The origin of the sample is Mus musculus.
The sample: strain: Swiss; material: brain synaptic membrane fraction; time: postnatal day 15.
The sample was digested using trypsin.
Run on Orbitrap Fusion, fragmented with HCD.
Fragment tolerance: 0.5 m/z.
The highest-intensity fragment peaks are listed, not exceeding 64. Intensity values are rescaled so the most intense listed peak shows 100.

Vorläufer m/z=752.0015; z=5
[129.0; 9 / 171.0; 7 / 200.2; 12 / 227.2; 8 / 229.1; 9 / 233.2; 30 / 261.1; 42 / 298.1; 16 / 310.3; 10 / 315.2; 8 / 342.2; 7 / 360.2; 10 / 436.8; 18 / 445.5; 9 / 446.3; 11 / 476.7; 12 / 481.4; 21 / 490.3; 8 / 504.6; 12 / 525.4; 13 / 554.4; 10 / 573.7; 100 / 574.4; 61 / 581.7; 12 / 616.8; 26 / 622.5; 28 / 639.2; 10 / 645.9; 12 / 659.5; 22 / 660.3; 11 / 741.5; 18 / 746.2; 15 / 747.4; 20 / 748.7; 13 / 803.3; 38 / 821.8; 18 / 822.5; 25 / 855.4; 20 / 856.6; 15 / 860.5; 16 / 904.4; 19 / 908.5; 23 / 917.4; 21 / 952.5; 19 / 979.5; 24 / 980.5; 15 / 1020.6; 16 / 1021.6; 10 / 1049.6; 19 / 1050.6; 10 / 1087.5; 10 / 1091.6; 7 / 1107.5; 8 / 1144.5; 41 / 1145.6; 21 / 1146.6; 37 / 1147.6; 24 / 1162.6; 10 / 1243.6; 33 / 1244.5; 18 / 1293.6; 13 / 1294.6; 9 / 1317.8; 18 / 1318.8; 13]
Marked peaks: {"129.0": "y1-H2O", "310.3": "b3", "476.7": "y9²⁺", "490.3": "b10²⁺", "525.4": "y10²⁺", "573.7": "y11²⁺", "803.3": "b8-H2O", "821.8": "y23³⁺", "855.4": "y8", "860.5": "y24³⁺", "908.5": "b9", "952.5": "y9", "979.5": "b10", "980.5": "b10 M+1", "1049.6": "y10", "1050.6": "y10 M+1", "1107.5": "b11", "1146.6": "y11", "1147.6": "y11 M+1", "1293.6": "b13", "1294.6": "b13 M+1"}
Candidate peptides:
1. VPLPPTDTSAQADPEAPEKPDKVLLPPPPADKPAEK (confidence 90%)
Modified residues: none
Calculated mass: 3754.9669 Da
Error: +1.1 ppm
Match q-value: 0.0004
Protein: PDZ domain-containing protein 8 (Pdzd8, B9EJ80)
Taxon: Mus musculus
Neutral mass: 3754.971 Da